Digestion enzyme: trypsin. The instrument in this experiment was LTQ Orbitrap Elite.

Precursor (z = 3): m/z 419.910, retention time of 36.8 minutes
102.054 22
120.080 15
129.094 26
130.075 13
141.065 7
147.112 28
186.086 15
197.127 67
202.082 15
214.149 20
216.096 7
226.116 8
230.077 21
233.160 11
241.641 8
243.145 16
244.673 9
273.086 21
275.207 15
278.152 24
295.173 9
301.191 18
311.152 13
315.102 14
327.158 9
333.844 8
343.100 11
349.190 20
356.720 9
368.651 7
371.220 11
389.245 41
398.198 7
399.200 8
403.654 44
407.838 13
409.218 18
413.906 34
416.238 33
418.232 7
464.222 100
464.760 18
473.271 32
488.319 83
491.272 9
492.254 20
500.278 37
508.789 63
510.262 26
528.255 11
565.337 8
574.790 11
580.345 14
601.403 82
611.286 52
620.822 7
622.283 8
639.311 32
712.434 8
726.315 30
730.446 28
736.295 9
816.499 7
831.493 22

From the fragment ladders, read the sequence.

The neutral mass calculated from the precursor m/z 419.910 and charge 3+ is 1256.708 Da.

With water plus a proton (19.018) as the starting point, the y ladder from the C-terminus reads:
y1 147.112: +128.094 = K
y2 275.207: +128.095 = K
y3 389.245: +114.038 = N
y4 488.319: +99.074 = V
y5 601.403: +113.084 = L/I
y6 730.446: +129.043 = E
y7 831.493: +101.047 = T
From the last y ion to the whole peptide (MH+): 426.22 = a gap that this step does not resolve

These steps get as far as <gap 426.22>TELVNKK, leaving the gaps open. Leu and Ile weigh the same, so both are written L.

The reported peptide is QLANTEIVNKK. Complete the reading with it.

QLAN weighs 426.223, for the gap of 426.22.
Calculated mass 1256.709 Da; observed 1256.708 Da.

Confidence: 99%
Fragment assignments:
102.054: immonium E
147.112: y1
186.086: internal AN
216.096: internal NT
243.145: internal NK
275.207: y2
295.173: b3-H2O
356.720: y6-H2O(2+)
389.245: y3
409.218: b4-H2O
413.906: precursor-H2O(3+)
464.760: y8-NH3(2+)
473.271: y8(2+)
488.319: y4
500.278: y9-NH3(2+)
508.789: y9(2+)
510.262: b5-H2O
565.337: y10(2+)
601.403: y5
639.311: b6-H2O
712.434: y6-H2O
730.446: y6
831.493: y7